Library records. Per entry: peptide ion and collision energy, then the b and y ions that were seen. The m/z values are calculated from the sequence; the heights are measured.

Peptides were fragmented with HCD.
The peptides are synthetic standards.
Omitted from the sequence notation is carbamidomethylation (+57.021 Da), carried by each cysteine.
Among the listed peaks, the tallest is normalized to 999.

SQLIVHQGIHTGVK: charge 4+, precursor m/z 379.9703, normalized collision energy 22
147.113  90 = y1, 202.629  10 = y4++, 216.098  360 = b2, 271.158  50 = y5++, 303.203  30 = y3, 326.182  80 = y9+++, 329.182  40 = b3, 356.211  50 = y7++, 359.205  180 = y10+++, 396.900  310 = y11+++,
404.250  90 = y4, 420.240  60 = y8++, 434.594  999 = y12+++, 477.281  30 = y13+++, 488.770  420 = y9++, 538.304  719 = y10++, 594.846  220 = y11++, 711.415  70 = y7, 839.473  70 = y8

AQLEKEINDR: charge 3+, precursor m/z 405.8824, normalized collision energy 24
175.119  60 = y1, 200.103  280 = b2, 290.146  30 = y2, 313.187  10 = b3, 387.709  260 = y6++, 404.189  170 = y3, 452.230  160 = y7++, 508.772  999 = y8++, 517.273  140 = y4, 572.801  70 = y9++,
646.315  200 = y5, 699.367  40 = b6, 774.410  140 = y6, 903.453  30 = y7

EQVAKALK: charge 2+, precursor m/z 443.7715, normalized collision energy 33
147.113  866 = y1, 258.108  408 = b2, 260.197  347 = y2, 265.687  20 = y5++, 315.221  122 = y6++, 331.234  632 = y3, 357.177  71 = b3, 379.250  20 = y7++, 428.214  31 = b4, 459.329  428 = y4,
530.366  999 = y5, 627.346  102 = b6, 629.434  918 = y6, 757.493  31 = y7

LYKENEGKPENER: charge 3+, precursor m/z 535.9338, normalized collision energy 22
175.119  30 = y1, 277.155  170 = b2, 322.654  200 = y5++, 386.701  10 = y6++, 405.250  20 = b3, 415.212  290 = y7++, 481.751  350 = b8++, 534.292  30 = b4, 594.798  10 = b10++, 601.276  290 = y10++,
644.300  509 = y5, 648.335  10 = b5, 665.323  999 = y11++, 716.341  40 = b12++, 746.855  220 = y12++, 777.378  100 = b6, 834.399  40 = b7, 962.494  60 = b8

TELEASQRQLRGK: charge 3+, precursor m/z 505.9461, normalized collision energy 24
231.098  230 = b2, 344.182  30 = b3, 486.789  30 = y8++, 522.307  110 = y9++, 586.828  240 = y10++, 643.370  999 = y11++, 707.892  80 = y12++

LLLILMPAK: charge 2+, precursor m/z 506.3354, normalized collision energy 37
147.113  140 = y1, 218.150  80 = y2, 227.175  709 = b2, 315.203  999 = y3, 340.259  300 = b3, 446.243  230 = y4, 453.344  20 = b4, 559.327  170 = y5, 672.411  150 = y6, 785.495  180 = y7,
898.579  30 = y8

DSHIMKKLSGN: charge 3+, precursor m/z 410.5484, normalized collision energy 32
133.061  549 = y1, 190.082  40 = y2, 203.066  120 = b2, 340.125  999 = b3, 420.723  60 = b7++, 445.760  60 = y8++, 453.209  470 = b4, 477.265  110 = b8++, 514.289  150 = y9++, 518.293  190 = y5,
520.781  90 = b9++, 549.292  330 = b10++, 557.805  100 = y10++, 584.250  100 = b5, 646.388  190 = y6, 777.429  70 = y7, 890.513  60 = y8

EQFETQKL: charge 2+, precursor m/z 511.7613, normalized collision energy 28
132.102  390 = y1, 258.108  320 = b2, 260.197  549 = y2, 383.211  250 = y6++, 388.255  190 = y3, 489.303  559 = y4, 618.346  490 = y5, 765.414  999 = y6

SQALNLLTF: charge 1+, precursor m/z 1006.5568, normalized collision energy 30
216.098  559 = b2, 287.135  999 = b3, 400.219  300 = b4, 514.262  420 = b5, 627.346  969 = b6, 740.430  180 = b7

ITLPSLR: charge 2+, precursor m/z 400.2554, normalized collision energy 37
175.119  320 = y1, 215.139  170 = b2, 236.648  150 = y4++, 288.203  60 = y2, 375.235  160 = y3, 472.288  999 = y4, 585.372  410 = y5, 686.420  400 = y6